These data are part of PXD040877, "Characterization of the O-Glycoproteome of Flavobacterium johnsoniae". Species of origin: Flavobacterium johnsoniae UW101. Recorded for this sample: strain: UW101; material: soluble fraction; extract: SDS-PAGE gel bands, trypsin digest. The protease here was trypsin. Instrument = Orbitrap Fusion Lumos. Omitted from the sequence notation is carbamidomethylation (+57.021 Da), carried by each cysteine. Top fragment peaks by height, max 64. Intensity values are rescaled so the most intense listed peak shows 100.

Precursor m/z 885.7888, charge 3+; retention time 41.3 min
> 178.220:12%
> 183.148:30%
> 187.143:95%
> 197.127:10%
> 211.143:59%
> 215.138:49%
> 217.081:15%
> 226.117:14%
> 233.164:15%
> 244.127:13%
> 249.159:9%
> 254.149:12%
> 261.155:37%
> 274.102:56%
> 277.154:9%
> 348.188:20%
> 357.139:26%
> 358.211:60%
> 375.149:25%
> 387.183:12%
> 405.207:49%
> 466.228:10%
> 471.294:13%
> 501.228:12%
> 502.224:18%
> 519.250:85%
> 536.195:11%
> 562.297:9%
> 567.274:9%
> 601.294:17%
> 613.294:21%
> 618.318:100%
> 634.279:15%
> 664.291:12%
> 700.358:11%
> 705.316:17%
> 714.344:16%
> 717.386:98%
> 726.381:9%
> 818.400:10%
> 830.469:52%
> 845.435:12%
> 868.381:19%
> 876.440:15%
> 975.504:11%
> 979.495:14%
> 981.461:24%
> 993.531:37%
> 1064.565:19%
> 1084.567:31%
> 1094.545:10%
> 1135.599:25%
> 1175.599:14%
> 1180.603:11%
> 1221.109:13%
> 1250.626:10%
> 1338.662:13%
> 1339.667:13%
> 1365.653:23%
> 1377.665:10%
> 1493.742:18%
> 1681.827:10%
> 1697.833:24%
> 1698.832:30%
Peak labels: y6 at 618.318 | y7 at 717.386 | a2 at 187.143 | y5 at 519.250 | internal-PLF at 358.211 | internal-PL at 211.143 | internal-TGD at 274.102 | y8 at 830.469 | b2 at 215.138 | y4 at 405.207 | y2 at 261.155 | y9 at 993.531 | y20(2+) at 1084.567 | y16 13C at 1698.832 | internal-PL-CO at 183.148 | y11 at 1135.599 | internal-TGDT at 375.149 | y16 at 1697.833 | y13 at 1365.653 | y3 at 348.188 | y10 at 1064.565 | y14 at 1493.742 | y5-NH3 at 502.224 | y6-NH3 at 601.294 | internal-DT at 217.081 | y18(2+) at 979.495 | y23(2+) at 1221.109 | internal-PLFI at 471.294 | y2-NH3 at 244.127 | b8 at 845.435 | b3-H2O at 254.149 | b4 at 387.183 | y7-NH3 at 700.358 | y12 at 1250.626 | b2-H2O at 197.127 | internal-YI-CO at 249.159 | b6-H2O at 567.274 | internal-YI at 277.154
Leading candidate: ITGDTPLFIGFKDDAAYIVVNGSNK
Match probability: 0.99
Mods: none
Chemical formula: C121H187N29O38
Monoisotopic mass: 2654.3592 Da
Precursor mass error: -5.5 ppm
Explained intensity: 77%
Bonds covered: 19 of 24
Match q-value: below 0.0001
Protein: Hypothetical lipoprotein (Fjoh_0092, A5FNU6)
Position in protein: 76-100
Protein's organism: Flavobacterium johnsoniae
Residues the ladder does not order: I1-T2, G3-D4, P6-L7, G10-F11, N24-K25